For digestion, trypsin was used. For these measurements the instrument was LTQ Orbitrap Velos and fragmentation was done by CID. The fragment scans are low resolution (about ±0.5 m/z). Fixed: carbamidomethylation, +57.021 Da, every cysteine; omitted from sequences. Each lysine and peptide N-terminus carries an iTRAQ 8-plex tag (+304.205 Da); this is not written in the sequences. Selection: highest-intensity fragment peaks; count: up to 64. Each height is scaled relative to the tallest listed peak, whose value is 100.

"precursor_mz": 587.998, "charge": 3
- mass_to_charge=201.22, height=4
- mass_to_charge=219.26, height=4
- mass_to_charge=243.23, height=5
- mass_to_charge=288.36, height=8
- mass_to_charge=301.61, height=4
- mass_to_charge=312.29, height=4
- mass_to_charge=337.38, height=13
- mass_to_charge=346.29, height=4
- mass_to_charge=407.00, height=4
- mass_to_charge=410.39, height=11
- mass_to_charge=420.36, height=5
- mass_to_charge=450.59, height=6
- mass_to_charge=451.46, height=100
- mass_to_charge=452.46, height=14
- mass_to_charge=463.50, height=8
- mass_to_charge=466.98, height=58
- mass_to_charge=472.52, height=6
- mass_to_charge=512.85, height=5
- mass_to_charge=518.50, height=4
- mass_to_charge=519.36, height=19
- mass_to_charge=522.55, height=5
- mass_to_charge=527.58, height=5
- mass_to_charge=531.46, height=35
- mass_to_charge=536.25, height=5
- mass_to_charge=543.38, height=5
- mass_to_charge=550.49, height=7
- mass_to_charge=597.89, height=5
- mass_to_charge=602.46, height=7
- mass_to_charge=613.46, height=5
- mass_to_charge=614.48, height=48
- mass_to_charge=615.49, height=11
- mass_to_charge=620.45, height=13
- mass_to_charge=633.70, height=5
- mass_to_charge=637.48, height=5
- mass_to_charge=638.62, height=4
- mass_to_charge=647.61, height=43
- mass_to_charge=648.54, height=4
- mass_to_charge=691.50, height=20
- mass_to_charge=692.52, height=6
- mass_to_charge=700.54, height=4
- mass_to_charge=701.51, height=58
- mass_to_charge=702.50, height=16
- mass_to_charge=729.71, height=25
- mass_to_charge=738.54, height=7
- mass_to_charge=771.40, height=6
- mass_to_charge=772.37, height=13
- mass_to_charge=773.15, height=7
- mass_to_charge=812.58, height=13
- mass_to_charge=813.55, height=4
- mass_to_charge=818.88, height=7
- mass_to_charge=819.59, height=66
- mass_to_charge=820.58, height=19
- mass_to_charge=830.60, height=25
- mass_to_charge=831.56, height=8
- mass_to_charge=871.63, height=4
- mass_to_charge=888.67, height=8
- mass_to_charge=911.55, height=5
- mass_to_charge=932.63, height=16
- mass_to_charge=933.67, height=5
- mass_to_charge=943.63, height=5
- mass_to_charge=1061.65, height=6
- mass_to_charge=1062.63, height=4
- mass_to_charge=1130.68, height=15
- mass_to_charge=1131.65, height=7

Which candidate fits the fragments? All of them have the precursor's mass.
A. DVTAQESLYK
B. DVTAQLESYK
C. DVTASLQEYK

B
Ion types: b and y; matched: 10 for A, 14 for B and 8 for C.

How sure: firm, 99%
Identified fragments:
451.46  y1
819.59  b5
701.51  y3
466.98  b6++
614.48  y2
647.61  b9-H2O++
531.46  b7++
830.60  y4
691.50  b4
519.36  b2
820.58  b5 isotope
702.50  y3 isotope
932.63  b6
1130.68  b8-H2O
452.46  y1 isotope
620.45  b3
812.58  y4-H2O
410.39  b5++
615.49  y2 isotope
831.56  y4 isotope
602.46  b3-H2O
692.52  b4 isotope
472.52  y5++
1061.65  b7
943.63  y5
933.67  b6 isotope
420.36  b1
1062.63  b7 isotope